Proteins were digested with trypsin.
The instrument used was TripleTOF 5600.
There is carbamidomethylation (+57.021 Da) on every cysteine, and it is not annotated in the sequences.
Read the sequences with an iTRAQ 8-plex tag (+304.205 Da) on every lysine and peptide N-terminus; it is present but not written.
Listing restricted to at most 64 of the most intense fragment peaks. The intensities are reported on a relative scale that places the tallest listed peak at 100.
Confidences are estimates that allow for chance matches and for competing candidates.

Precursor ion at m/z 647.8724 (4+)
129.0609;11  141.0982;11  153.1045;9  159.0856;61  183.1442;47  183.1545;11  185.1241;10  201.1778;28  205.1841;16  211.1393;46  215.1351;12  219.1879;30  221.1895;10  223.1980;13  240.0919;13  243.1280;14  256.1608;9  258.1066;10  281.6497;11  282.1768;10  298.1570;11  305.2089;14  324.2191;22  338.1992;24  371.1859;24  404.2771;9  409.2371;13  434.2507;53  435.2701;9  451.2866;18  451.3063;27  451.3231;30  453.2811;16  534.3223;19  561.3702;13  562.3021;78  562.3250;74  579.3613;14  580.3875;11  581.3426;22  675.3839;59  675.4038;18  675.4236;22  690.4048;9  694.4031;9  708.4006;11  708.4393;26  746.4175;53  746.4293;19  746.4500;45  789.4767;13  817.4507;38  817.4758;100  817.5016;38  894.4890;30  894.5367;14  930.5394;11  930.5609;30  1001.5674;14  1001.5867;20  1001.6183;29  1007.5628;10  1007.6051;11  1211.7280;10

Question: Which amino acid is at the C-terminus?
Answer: K = lysine.

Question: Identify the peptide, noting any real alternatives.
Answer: EQLAAIAPILEQLWEQK - very high

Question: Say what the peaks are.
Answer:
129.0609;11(?)  141.0982;11(?)  153.1045;9(?)  159.0856;61(?)  183.1442;47(?)  183.1545;11(?)  185.1241;10(?)  201.1778;28(?)  205.1841;16(?)  211.1393;46(?)  215.1351;12(?)  219.1879;30(?)  221.1895;10(?)  223.1980;13(?)  240.0919;13(?)  243.1280;14(?)  256.1608;9(?)  258.1066;10(?)  281.6497;11(?)  282.1768;10(?)  298.1570;11(?)  305.2089;14(?)  324.2191;22(?)  338.1992;24(?)  371.1859;24(?)  404.2771;9(?)  409.2371;13(?)  434.2507;53(b1+)  435.2701;9(?)  451.2866;18(?)  451.3063;27(?)  451.3231;30(y1+)  453.2811;16(?)  534.3223;19(a2+)  561.3702;13(?)  562.3021;78(?)  562.3250;74(b2+)  579.3613;14(?)  580.3875;11(?)  581.3426;22(?)  675.3839;59(?)  675.4038;18(b3+)  675.4236;22(?)  690.4048;9(y3-H2O+)  694.4031;9(?)  708.4006;11(?)  708.4393;26(?)  746.4175;53(?)  746.4293;19(b4+)  746.4500;45(?)  789.4767;13(a5+)  817.4507;38(?)  817.4758;100(b5+)  817.5016;38(?)  894.4890;30(y4+)  894.5367;14(?)  930.5394;11(?)  930.5609;30(b6+)  1001.5674;14(?)  1001.5867;20(b7+)  1001.6183;29(?)  1007.5628;10(y5+)  1007.6051;11(?)  1211.7280;10(b9+)

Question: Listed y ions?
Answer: y1, y4 and y5.

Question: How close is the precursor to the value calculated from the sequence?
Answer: That is an error of -8.9 ppm, since the calculated m/z is 647.8782.

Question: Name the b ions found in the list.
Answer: b1, b2, b3, b4, b5, b6, b7 and b9.

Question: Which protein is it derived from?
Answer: 65-kDa microtubule-associated protein (Ahy_B07g088720, A0A444YF82), residues 102 to 118.